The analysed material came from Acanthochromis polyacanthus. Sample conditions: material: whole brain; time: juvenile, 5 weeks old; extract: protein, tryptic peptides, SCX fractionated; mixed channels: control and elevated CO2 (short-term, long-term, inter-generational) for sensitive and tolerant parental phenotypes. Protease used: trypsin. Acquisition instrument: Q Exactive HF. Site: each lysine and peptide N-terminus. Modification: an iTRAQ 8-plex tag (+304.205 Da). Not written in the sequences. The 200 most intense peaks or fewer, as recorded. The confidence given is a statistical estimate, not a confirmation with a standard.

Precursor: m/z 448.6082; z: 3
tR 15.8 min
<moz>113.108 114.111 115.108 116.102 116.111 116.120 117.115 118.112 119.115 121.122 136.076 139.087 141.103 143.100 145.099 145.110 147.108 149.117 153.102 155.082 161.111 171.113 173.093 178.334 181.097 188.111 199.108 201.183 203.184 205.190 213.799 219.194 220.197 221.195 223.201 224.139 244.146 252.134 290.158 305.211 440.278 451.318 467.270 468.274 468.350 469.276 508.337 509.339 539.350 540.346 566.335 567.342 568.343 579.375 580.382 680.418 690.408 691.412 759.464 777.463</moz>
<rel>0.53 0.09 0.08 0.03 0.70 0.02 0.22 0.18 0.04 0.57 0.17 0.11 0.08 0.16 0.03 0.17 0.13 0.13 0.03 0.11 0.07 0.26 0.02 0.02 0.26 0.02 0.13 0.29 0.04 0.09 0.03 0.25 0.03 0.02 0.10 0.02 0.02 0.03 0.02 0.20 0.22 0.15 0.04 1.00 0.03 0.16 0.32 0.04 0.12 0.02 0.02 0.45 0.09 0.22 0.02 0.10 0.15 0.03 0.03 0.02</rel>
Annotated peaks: 113.108 = reporter, 114.111 = reporter, 115.108 = reporter, 116.102 = reporter, 116.111 = reporter, 116.120 = reporter, 117.115 = reporter, 118.112 = reporter, 119.115 = reporter, 121.122 = reporter, 136.076 = imm Y, 171.113 = int PT-CO, 181.097 = int PT-H2O, 199.108 = int PT, 305.211 = intact tag, 440.278 = a1, 451.318 = y1, 468.274 = b1, 469.276 = b1+i, 508.337 = y2, 509.339 = y2+i, 539.350 = a2, 567.342 = b2, 568.343 = b2+i, 579.375 = y3, 580.382 = y3+i, 680.418 = y4, 759.464 = y5-H2O
Top hit: YVPTAGK
Assignment confidence: high
Could also be: none in contention
Precursor mass error: -3.2 ppm; Bond coverage: 6 of 6; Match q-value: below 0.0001; Observed mass: 1342.803 Da; Stretches of unproven order: none